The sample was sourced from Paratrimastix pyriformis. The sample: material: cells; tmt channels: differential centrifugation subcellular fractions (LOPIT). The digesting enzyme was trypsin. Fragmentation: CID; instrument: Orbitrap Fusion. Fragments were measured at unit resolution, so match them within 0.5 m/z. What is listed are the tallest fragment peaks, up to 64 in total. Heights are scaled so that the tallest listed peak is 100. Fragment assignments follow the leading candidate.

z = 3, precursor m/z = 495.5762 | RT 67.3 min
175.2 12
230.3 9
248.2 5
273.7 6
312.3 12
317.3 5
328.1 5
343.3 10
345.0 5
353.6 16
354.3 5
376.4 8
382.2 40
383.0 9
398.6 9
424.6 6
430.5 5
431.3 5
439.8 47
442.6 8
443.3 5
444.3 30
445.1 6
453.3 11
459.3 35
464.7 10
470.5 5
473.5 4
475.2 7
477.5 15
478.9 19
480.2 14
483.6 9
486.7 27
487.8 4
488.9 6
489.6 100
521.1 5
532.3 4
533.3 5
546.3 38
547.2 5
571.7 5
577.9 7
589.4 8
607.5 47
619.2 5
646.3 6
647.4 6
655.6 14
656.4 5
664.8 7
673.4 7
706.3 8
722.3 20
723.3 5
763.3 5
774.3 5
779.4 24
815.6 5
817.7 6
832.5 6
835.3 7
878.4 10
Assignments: 489.6 parent-H2O^3; 607.5 b3; 439.8 y7^2; 382.2 y6^2; 546.3 y4; 459.3 y3; 444.3 b2; 779.4 b5; 722.3 b4; 353.6 y5^2; 175.2 y1; 312.3 y2; 343.3 b1; 878.4 y7; 230.3 y3^2 or y5-H2O^3; 706.3 y5; 589.4 b3-H2O; 273.7 y4^2; 763.3 y6; 547.2 y4+i; 723.3 b4+i
Leading candidate: [TMT6plex]-LTYN[Deamidated]GC[Carbamidomethyl]SFHR [99%]
Elemental formula: C62[13C]4H98N17[15N]O19S
Calculated monoisotopic mass: 1483.7081 Da
Explained intensity: 60%
Backbone bonds with an ion: 9 of 9
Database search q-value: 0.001
Organism: Paratrimastix pyriformis